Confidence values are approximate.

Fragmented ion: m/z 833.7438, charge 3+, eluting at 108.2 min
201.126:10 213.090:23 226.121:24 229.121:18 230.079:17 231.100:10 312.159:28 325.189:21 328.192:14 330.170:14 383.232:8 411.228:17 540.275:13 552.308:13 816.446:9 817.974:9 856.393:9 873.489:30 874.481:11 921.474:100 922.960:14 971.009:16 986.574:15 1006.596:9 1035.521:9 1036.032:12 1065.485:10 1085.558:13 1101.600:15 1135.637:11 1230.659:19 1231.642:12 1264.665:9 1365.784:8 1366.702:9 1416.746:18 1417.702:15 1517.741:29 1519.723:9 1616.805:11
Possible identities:
1. LSGLANVVLHELSGDDDTDQNMR (confidence 60%)
Peaks accounted for: 201.13 is b2, 986.57 is b10-H2O

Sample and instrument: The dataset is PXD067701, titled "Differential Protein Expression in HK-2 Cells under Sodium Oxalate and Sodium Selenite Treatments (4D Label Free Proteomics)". In terms of species, the sample is from Homo sapiens. Conditions of this sample: strain: HK-2; material: cells; treatment: sodium oxalate. The sample was digested using trypsin. The peptide ions were fragmented by HCD; the mass spectrometer was Q Exactive.